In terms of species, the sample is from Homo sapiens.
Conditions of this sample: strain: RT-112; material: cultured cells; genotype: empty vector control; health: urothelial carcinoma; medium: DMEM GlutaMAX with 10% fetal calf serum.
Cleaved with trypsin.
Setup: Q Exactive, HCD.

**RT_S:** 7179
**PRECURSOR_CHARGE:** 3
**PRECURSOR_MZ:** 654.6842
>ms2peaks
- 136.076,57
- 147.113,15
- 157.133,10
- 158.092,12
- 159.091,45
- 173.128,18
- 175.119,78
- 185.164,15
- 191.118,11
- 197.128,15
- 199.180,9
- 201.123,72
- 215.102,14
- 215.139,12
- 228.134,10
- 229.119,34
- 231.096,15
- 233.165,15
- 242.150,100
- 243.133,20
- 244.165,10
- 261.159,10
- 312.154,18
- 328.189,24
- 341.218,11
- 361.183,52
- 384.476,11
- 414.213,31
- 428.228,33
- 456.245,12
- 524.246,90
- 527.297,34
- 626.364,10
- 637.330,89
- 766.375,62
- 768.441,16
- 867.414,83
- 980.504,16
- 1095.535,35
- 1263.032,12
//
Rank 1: LQWVQLVDLTEIYGER
Conf.: 99%
Could also be: none close
Modifications: none; Error: +2.5 ppm; Explained intensity: 87%; Cleavages seen: 12 of 15; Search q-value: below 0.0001; From protein: General transcription factor 3C polypeptide 4 (GTF3C4, Q9UKN8); Protein positions: 200-215; Neutral mass: 1961.031 Da; Residues the ladder does not order: L1-Q2, Q5-L6, G14-E15
Interpreted peaks:
136.076 → immonium Y
158.092 → y1-NH3
159.091 → immonium W
175.119 → y1
197.128 → internal-LT-H2O
201.123 → internal-DL-CO
215.102 → internal-VD
215.139 → internal-LT
228.134 → internal-VQ
229.119 → internal-DL
231.096 → internal-TE
242.150 → b2
243.133 → internal-EI
328.189 → internal-LVD
341.218 → internal-VQL
361.183 → y3
414.213 → internal-QWV
428.228 → b3
456.245 → internal-QLVD
524.246 → y4
527.297 → b4
637.330 → y5
766.375 → y6
768.441 → b6
867.414 → y7
980.504 → y8
1095.535 → y9